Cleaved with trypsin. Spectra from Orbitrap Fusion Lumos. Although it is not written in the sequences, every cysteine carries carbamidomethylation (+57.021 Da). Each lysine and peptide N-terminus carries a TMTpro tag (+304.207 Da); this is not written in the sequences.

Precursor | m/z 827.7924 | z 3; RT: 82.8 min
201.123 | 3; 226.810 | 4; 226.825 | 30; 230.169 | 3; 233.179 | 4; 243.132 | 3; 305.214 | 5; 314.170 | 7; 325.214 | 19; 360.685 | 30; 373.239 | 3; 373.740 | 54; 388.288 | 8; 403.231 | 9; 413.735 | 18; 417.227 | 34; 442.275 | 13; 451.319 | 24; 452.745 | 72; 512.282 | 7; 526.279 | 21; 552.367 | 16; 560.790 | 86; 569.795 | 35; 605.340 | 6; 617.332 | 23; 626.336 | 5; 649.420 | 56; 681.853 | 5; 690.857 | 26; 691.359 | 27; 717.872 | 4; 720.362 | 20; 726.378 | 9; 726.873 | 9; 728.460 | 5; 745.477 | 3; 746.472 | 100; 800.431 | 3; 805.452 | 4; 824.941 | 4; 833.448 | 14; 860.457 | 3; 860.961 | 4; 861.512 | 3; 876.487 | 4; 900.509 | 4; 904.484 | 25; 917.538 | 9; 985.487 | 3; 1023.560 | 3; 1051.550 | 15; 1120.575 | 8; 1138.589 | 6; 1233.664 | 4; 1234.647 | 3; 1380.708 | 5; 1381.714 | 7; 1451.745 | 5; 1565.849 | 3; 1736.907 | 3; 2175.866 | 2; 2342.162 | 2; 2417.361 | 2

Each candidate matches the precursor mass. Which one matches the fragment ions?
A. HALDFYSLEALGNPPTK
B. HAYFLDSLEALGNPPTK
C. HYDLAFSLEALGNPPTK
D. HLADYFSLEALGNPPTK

C, that is, HYDLAFSLEALGNPPTK. Matches among the b and y ions: 17 for A, 17 for B, 24 for C and 19 for D.

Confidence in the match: 99%
Identified fragments:
201.123	internal-SL
243.132	internal-LE
305.214	whole tag
314.170	internal-LEA
325.214	y3^2
360.685	b3^2
373.740	y4^2
417.227	b4^2
442.275	b1
451.319	y1
452.745	b5^2
526.279	b6^2
552.367	y2
560.790	b7-18^2
569.795	b7^2
605.340	b2
617.332	b8-18^2
626.336	b8^2
649.420	y3
681.853	b9-18^2
690.857	b9^2
691.359	b9^2+i
720.362	b3
726.378	b10^2
726.873	b10^2+i
728.460	y4-18
746.472	y4
805.452	a4
833.448	b4
876.487	a5
900.509	y6-17
904.484	b5
917.538	y6
1023.560	a6
1051.550	b6
1120.575	b7-18
1138.589	b7
1233.664	b8-18
1380.708	b9
1381.714	b9+i
1451.745	b10